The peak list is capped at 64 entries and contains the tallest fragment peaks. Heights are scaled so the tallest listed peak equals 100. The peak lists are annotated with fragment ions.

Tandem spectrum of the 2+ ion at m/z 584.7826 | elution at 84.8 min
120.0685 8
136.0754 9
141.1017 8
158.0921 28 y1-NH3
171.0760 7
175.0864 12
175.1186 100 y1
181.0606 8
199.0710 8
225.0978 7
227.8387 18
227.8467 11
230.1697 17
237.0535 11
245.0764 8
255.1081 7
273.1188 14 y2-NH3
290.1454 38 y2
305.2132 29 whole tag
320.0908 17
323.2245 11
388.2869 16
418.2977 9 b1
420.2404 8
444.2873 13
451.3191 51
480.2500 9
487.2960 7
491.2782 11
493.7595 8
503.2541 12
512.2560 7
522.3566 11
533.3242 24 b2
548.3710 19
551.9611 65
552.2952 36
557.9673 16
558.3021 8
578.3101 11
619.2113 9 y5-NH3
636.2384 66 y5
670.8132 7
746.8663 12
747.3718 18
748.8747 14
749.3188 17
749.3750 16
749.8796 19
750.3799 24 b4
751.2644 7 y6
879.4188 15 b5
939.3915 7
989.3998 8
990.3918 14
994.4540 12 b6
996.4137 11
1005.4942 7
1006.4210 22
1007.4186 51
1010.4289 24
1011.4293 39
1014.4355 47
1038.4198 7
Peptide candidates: {"(tmtpro)-IDC(cam)GEDR": 0.99}
Modifications: a TMTpro tag on the N-terminus and carbamidomethylation on C3
Molecular formula: C40[13C]7H78N12[15N]2O18S
Error: -0.7 ppm
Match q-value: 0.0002
Residues the ladder does not order: C3-G4

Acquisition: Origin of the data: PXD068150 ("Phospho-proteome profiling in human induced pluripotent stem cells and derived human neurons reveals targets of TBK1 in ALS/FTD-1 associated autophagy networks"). This sample is of Homo sapiens origin. Sample conditions: method: TMTpro 18-plex, Orbitrap HCD MS2. enzyme=trypsin. Fragmentation was done with HCD.